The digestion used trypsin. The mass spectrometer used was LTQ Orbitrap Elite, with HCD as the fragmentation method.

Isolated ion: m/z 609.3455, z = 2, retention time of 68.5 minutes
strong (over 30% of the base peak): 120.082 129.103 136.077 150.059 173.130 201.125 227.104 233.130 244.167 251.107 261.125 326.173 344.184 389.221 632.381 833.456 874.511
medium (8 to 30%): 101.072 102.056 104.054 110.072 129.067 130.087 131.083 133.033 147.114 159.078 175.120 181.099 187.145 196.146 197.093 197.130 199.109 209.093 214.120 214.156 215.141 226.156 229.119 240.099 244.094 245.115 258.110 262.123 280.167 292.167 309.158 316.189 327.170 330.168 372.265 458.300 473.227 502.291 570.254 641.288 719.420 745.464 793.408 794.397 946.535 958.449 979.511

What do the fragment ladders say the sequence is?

The 2+ precursor at m/z 609.3455 corresponds to a neutral mass of 1216.676 Da.

y ions in order from the C-terminus, measured from water plus a proton (19.018):
y1 147.114: +128.096 = K
y2 244.167: +97.053 = P
y3 372.265: +128.098 = K
y5 632.381: +260.116 = a gap that fits L/I + M(+15.99), or P + Y (order open)
y6 745.464: +113.083 = L/I
y7 874.511: +129.047 = E
Gap between the last y ion and the whole peptide (MH+): 343.17 = residues left unassigned

b series, N-terminal end first, starting from the mass of a proton (1.007):
b2 245.115: +244.108 = a gap that fits F + P, or L/I + M, or M(+15.99) + P (order open)
b3 344.184: +99.069 = V
b4 473.227: +129.043 = E

From these steps alone: [244.108]VEL[260.116]KPK. I and L are not distinguished.

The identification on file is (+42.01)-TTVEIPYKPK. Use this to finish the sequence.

The gap of 244.108 is (+42.01)-TT, calculated 244.106.
The gap of 260.116 is PY, calculated 260.116.
Peptide mass: 1216.670 Da (calculated).

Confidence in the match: 99%
Ions assigned:
102.056  immonium E
129.103  y1-18
130.087  y1-17
136.077  immonium Y
147.114  y1
226.156  y2-18
227.104  b2-18
244.167  y2
245.115  b2
316.189  a3
326.173  b3-18
330.168  TVE internal
344.184  b3
372.265  y3
389.221  PYK internal
473.227  b4
632.381  y5
745.464  y6
874.511  y7